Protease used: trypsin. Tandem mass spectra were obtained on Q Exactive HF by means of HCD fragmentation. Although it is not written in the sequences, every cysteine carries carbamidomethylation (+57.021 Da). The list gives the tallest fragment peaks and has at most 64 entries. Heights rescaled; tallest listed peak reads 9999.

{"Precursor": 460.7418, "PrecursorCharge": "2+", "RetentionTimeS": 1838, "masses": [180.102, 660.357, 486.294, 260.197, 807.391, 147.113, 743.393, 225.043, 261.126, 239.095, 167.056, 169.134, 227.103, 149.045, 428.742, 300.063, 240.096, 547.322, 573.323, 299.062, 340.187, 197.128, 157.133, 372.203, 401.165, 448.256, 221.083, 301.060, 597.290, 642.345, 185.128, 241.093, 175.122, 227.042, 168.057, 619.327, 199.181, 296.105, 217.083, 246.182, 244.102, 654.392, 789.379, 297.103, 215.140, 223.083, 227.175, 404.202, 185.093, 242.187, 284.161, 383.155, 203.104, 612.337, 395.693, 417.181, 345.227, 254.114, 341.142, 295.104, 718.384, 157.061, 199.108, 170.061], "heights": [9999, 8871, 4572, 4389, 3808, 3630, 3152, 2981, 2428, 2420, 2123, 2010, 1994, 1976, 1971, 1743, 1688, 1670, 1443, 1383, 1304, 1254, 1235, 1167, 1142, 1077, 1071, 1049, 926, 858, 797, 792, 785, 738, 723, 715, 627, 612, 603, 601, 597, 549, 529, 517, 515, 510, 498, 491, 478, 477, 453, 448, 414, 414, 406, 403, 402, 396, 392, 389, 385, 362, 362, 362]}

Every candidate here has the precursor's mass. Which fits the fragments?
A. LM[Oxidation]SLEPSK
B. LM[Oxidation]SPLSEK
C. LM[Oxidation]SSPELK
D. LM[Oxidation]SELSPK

C, i.e. LM[Oxidation]SSPELK. Matching the b and y ions to the spectrum gives 6 for A, 6 for B, 8 for C and 6 for D.

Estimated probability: 99%
Peak annotations: y1 at 147.113, y2 at 260.197, y4 at 486.294, y5 at 573.323, y6 at 660.357, y7 at 807.391, y7^2 at 404.202, b2 at 261.126, y2-H2O at 242.187, y6-H2O at 642.345, y7-CH4SO at 743.393, y7-H2O at 789.379, y7-CH4SO^2 at 372.203, b2-CH4SO at 197.128, b3-CH4SO at 284.161, b4-H2O at 417.181, b6-CH4SO at 597.290, prec-CH4SO^2 at 428.742, int(PEL) at 340.187, int(SSPE) at 401.165